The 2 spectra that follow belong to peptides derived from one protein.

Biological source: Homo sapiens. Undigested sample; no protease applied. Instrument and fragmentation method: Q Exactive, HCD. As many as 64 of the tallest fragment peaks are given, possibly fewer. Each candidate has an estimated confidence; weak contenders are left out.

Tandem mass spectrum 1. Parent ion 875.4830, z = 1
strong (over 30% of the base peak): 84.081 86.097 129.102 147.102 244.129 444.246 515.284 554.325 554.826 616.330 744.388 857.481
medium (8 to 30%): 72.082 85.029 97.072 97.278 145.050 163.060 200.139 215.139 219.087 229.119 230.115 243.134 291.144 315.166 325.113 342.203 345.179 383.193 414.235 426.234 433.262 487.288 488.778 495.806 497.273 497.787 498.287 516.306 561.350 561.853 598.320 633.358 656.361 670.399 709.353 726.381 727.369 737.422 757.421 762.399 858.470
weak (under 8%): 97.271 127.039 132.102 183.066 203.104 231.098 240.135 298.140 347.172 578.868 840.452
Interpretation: KDTVATQL
Estimated confidence: 99%
Ion assignments: b5 at 515.284 | b7 at 744.388 | immonium K-NH3 at 84.081 | b6 at 616.330 | prec-H2O at 857.481 | immonium L/I at 86.097 | b2 at 244.129 | b4 at 444.246 | b6-H2O at 598.320 | b5-H2O at 497.273 | b7-H2O at 726.381 | a5 at 487.288 | y4-H2O at 414.235 | immonium V at 72.082 | b7-NH3 at 727.369 | b3 at 345.179 | b4-H2O at 426.234 | y1 at 132.102

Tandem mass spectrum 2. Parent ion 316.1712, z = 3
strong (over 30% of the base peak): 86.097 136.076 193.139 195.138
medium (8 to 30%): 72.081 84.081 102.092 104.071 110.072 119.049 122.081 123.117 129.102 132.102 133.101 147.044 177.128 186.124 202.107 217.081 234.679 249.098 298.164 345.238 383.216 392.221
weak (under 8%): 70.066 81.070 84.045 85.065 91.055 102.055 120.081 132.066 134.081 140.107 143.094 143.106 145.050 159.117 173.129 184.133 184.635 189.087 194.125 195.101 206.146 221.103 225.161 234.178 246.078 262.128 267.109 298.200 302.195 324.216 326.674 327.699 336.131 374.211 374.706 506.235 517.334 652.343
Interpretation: YEHSLGKL
Estimated confidence: 95%
Ion assignments: immonium Y at 136.076 | immonium L/I at 86.097 | y7-H2O^2+ at 383.216 | immonium K-NH3 at 84.081 | y1 at 132.102 | immonium H at 110.072 | y7^2+ at 392.221 | y5 at 517.334 | immonium E-H2O at 84.045 | immonium E at 102.055 | y6^2+ at 327.699

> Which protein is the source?
Perilipin-3 (PLIN3, O60664).

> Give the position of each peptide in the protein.
KDTVATQL (140-147), YEHSLGKL (251-258).

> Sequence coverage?
Coverage 4% (16/434 residues).